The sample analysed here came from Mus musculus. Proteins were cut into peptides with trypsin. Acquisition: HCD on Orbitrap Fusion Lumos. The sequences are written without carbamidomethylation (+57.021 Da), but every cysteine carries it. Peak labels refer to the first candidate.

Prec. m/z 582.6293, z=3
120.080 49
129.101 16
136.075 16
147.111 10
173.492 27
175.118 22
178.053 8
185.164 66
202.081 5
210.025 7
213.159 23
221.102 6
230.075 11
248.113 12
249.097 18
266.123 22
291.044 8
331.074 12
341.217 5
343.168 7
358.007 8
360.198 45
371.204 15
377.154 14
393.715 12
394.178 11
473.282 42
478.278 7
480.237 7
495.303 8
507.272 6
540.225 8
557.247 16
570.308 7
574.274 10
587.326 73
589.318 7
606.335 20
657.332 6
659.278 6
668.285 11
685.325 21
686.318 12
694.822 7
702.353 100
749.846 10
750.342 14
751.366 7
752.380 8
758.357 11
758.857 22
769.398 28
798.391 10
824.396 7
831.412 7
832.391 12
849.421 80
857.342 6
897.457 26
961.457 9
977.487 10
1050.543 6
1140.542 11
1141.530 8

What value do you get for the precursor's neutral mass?
Computed: 1744.866 Da. Method: (m/z − 1.00728) × 3.

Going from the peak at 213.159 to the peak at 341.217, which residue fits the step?
The separation is 128.058, consistent with glutamine (Q) at residue mass 128.059.

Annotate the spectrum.
175.12 is y1 +R; 360.20 is y3 +GQ; 473.28 is y4 +L; 587.33 is y5 +N; 702.35 is y6 +N[+0.9840]; 849.42 is y7 +F; 977.49 is y8 +Q; 1140.54 is y9 +Y; 213.16 is b2 +VI; 341.22 is b3 +Q; 478.28 is b4 +H; 606.34 is b5 +Q; 769.40 is b6 +Y; 897.46 is b7 +Q; 685.33 is y6-NH3; 832.39 is y7-NH3; 694.82 is y11-NH3^2; 185.16 is a2; 202.08 is int N[+0.9840]N-CO; 230.08 is int N[+0.9840]N; 266.12 is int QH; 557.25 is int QHQY; 120.08 is imm(F); 136.08 is imm(Y)

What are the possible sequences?
VIQHQYQFN[+0.9840]NLGQR (95%)

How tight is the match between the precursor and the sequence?
Calculation gives m/z 582.6288, hence an error of +0.9 ppm.